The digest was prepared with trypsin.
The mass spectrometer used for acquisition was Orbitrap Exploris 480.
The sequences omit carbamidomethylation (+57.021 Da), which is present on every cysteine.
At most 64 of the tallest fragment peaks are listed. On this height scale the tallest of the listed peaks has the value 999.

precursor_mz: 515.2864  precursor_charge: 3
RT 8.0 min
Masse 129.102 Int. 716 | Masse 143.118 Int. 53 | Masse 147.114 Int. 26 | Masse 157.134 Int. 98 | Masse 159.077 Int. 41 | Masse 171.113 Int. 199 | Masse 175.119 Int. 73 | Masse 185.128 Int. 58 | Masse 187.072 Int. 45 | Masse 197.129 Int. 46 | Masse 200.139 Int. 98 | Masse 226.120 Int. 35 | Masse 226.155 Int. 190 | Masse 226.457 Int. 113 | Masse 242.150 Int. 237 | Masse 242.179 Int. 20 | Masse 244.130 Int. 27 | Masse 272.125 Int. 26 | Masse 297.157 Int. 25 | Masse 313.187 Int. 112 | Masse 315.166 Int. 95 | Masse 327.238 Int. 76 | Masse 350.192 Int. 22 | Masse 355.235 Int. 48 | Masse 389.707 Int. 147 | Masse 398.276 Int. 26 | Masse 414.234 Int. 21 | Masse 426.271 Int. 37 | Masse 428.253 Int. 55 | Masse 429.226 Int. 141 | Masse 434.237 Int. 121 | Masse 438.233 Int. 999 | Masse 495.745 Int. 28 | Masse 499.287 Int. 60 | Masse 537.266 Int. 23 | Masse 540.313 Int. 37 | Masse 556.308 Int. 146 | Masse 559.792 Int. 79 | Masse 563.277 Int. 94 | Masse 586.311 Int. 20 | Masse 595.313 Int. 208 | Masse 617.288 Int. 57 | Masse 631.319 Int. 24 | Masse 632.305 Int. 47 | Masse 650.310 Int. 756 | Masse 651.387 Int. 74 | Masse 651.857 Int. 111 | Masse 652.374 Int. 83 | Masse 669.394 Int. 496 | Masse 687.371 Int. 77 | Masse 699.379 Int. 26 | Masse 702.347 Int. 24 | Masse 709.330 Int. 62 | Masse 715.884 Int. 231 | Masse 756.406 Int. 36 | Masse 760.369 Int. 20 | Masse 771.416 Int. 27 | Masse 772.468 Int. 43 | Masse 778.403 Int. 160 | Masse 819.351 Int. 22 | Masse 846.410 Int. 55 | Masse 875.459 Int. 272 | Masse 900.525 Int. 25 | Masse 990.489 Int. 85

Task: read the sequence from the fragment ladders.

Since the precursor at m/z 515.2864 has charge 3+, its neutral mass is 1542.837 Da.

Here is the y series, read from the C-terminus and starting from water plus a proton (19.018):
y1 175.119: +156.101 = R
y ion 434.237: +259.118 = maybe C(+57.02) + V, or K + M, or M + Q; order not shown
y ion 563.277: +129.040 = E
y ion 650.310: +87.033 = S
y ion 778.403: +128.093 = K
y ion 875.459: +97.056 = P
y ion 990.489: +115.030 = D
Step from the final y ion to the whole peptide (MH+): 553.36 = unidentified residues

b ladder, starting at 1.007 for a proton, read from the N-terminus:
b2 171.113: +170.106 = maybe A + V, or G + L/I; order not shown
b3 242.150: +71.037 = A
b4 355.235: +113.085 = L/I
b5 426.271: +71.036 = A
b7 669.394: +243.123 = maybe D + K, or R + S; order not shown

Across the two ladders, b 426.271 to the complement of y 990.489: 128.09 = K

Reading, N- to C-terminus: <gap 170.106>ALAKDPKSE<gap 259.118>R (unresolved stretches are given as masses). L = Leu or Ile.

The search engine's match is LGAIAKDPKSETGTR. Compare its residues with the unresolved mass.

170.106 = LG (calculated 170.106)
259.118 = TGT (calculated 259.117)
Peptide mass: 1542.837 Da (calculated).

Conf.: near certain
Ion assignments: 175.119: y_1; 434.237: y_4; 563.277: y_5; 650.310: y_6; 778.403: y_7; 389.707: y_7^2; 875.459: y_8; 438.233: y_8^2; 990.489: y_9; 495.745: y_9^2; 559.792: y_10^2; 595.313: y_11^2; 651.857: y_12^2; 687.371: y_13^2; 715.884: y_14^2; 171.113: b_2; 242.150: b_3; 355.235: b_4; 426.271: b_5; 669.394: b_7; 632.305: y_6-H2O; 429.226: y_8-H2O^2; 586.311: y_11-H2O^2; 651.387: b_7-H2O; 652.374: b_7-NH3; 143.118: a_2; 327.238: a_4; 398.276: a_5; 157.134: internal-AI-CO; 159.077: internal-TG; 185.128: internal-AI; 200.139: internal-AK; 226.155: internal-PK; 244.130: internal-KD; 313.187: internal-PKS; 315.166: internal-AKD; 428.253: internal-IAKD